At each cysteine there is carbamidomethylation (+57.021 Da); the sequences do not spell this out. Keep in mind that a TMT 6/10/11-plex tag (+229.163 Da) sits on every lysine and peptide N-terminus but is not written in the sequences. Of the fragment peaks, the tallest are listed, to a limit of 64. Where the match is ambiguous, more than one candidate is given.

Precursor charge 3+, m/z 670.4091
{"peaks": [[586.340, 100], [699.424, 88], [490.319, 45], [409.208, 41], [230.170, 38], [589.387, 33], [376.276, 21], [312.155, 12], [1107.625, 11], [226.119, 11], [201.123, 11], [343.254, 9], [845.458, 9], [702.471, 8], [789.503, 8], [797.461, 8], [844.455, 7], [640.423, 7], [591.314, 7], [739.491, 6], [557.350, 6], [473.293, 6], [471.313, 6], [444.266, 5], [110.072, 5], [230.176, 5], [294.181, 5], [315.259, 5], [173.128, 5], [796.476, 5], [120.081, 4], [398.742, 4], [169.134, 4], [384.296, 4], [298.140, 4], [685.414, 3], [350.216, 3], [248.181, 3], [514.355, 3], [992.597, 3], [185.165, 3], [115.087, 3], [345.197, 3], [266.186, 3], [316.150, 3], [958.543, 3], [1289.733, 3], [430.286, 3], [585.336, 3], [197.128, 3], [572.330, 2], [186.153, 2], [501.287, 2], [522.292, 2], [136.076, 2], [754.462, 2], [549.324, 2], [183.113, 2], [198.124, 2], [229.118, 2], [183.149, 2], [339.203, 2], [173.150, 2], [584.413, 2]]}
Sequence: IQDLPPVDLSLVNK
Conf.: 0.99
Calculated monoisotopic mass: 2008.1974 Da; Share of listed intensity explained: 77%; Bonds covered: 12 of 13; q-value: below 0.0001; Protein's organism: Homo sapiens
Peak labels:
586.340,b3
699.424,b4
490.319,y2
409.208,int(PPVD)
230.170,cleaved tag
589.387,y3
376.276,y1
312.155,int(PVD)
1107.625,b8
201.123,int(LS)
343.254,b1
702.471,y4
789.503,y5
473.293,y2-NH3
471.313,b2
294.181,int(PPV)
315.259,a1
173.128,int(LS-CO)
796.476,b5
169.134,int(PV-CO)
298.140,int(DLS-H2O)
992.597,b7
316.150,int(DLS)
1289.733,b10-H2O
197.128,int(PV)
522.292,int(PPVDL)
183.113,int(LS-H2O)
229.118,int(DL)

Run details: The material is from Homo sapiens. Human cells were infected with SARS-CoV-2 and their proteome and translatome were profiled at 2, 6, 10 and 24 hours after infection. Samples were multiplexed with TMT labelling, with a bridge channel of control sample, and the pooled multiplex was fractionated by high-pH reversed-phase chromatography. Digestion of the proteins employed trypsin. Acquired on Q Exactive HF with HCD.